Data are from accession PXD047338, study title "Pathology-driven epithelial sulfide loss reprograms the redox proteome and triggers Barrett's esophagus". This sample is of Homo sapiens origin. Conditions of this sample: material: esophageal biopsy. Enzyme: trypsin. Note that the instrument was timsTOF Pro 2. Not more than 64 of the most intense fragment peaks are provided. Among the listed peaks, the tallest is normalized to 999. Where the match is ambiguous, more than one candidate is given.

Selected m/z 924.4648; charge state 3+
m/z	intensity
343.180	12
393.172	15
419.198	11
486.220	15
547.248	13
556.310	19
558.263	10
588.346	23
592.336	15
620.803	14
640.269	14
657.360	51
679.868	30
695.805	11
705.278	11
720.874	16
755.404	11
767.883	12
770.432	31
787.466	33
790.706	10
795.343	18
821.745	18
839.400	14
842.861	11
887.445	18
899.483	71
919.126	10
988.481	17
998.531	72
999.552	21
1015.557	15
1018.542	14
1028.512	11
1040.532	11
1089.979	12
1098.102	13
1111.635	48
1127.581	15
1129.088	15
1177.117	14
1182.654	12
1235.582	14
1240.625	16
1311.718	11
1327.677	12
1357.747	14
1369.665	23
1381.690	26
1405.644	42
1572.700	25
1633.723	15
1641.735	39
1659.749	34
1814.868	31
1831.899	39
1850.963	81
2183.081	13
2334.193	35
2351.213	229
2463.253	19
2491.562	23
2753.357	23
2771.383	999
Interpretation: SGFEPASLKEEVGEEAIVELVEN[Ammonia-loss]GKK [0.35]
Fragment matches: 556.310 [y10++]; 657.360 [y6]; 720.874 [y13++]; 770.432 [y7]; 887.445 [b17++]; 899.483 [y8]; 998.531 [y9]; 1028.512 [b10-H2O]; 1111.635 [y10]; 1127.581 [y21++]; 1182.654 [y11]; 1240.625 [y23++]; 1311.718 [y12]; 1572.700 [b15-NH3]; 2183.081 [y20]; 2334.193 [y22-NH3]; 2351.213 [y22]; 2463.253 [y23-NH3]; 2771.383 [p]